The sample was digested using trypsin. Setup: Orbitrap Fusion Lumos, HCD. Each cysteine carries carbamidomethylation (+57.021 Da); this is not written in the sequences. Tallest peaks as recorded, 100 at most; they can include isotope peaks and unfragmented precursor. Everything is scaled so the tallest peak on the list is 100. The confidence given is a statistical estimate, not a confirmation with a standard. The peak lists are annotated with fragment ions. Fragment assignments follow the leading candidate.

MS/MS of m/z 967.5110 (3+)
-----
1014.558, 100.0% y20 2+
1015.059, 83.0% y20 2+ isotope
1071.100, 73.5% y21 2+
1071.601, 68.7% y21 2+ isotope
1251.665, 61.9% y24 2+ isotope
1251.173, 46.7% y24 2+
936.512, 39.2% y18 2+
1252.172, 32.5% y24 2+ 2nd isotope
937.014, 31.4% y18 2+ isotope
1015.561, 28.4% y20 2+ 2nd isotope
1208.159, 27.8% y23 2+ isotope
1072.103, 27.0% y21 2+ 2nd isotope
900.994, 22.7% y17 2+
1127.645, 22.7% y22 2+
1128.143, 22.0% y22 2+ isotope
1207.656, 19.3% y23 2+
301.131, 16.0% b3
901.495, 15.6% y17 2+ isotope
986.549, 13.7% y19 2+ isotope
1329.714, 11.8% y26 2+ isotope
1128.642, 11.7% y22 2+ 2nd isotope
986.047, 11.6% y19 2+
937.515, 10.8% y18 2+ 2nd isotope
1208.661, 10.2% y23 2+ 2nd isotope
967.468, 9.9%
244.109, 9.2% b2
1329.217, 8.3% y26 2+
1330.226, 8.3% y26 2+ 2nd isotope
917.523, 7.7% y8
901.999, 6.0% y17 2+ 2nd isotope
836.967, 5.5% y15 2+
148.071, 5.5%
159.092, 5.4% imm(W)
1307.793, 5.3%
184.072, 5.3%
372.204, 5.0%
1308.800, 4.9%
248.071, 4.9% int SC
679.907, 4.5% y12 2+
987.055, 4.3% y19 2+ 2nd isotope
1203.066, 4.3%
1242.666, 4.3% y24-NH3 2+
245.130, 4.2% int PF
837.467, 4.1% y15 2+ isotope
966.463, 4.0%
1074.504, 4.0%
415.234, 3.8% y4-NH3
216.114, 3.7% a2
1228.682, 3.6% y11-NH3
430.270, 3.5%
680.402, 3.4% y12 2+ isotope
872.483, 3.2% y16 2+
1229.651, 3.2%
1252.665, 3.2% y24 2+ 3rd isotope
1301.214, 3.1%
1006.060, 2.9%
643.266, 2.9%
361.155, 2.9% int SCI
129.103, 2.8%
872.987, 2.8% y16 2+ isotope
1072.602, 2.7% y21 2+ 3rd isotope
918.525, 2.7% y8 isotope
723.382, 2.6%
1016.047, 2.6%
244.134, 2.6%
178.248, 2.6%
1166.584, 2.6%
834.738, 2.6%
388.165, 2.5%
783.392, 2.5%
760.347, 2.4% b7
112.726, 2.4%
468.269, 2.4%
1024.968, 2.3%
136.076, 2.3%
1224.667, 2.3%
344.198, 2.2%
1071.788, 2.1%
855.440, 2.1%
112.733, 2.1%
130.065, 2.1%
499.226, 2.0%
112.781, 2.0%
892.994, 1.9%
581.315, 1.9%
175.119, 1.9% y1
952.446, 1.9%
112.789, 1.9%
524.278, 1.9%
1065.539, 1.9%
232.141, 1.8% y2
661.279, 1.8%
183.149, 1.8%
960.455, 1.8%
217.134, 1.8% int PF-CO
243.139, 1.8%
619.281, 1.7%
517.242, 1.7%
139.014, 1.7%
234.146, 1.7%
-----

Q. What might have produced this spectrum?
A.
1. GWGVSCIIGVAGAGQEIATRPFQLVTGR [near certain, 99%]

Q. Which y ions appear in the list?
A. y1, y2, y8, y12, y15, y16, y17, y18, y19, y20, y21, y22, y23, y24 and y26.

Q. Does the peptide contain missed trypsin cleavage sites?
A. Zero missed sites.

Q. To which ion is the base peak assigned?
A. The annotation at m/z 1014.558 is y20 2+, which stands for the last 20 residues (GVAGAGQEIATRPFQLVTGR), charge 2+.

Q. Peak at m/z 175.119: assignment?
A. The identity of the m/z 175.119 peak is y1: the last residue (R), charge 1+.